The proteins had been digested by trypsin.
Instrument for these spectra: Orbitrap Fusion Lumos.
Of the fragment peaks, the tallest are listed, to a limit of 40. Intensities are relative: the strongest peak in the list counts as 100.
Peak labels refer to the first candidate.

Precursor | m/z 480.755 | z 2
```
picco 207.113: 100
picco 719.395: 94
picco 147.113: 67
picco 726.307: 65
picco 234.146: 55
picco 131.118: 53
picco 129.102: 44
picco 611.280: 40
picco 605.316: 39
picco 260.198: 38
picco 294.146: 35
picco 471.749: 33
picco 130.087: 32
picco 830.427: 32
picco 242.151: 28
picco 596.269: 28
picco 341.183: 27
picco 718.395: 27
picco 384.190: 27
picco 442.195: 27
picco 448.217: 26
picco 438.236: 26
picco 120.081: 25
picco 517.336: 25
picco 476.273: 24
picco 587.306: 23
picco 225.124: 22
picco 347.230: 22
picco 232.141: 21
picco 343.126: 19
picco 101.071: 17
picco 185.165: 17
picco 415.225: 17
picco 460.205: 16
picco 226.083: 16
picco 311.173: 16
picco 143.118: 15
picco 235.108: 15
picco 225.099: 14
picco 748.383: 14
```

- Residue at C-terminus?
  Residue: lysine (K).

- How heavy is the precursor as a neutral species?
  The m/z less the proton mass (1.00728), all multiplied by 2, is 959.495 Da.

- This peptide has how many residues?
  The peptide is 8 residues long.

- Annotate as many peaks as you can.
  147.113 y(1) +K, 234.146 y(2) +S, 347.230 y(3) +L, 476.273 y(4) +E, 605.316 y(5) +E, 718.395 y(6) +I, 129.102 y(1)-H2O, 130.087 y(1)-NH3, 587.306 y(5)-H2O, 225.099 b(2)-H2O, 226.083 b(2)-NH3, 596.269 b(5)-H2O, 101.071 a(1), 471.749 precursor-H2O++

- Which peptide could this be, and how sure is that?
  QNIEELSK (very high)

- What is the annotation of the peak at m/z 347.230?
  The ion at m/z 347.230 is y(3), corresponding to the last 3 residues (LSK), charge 1+.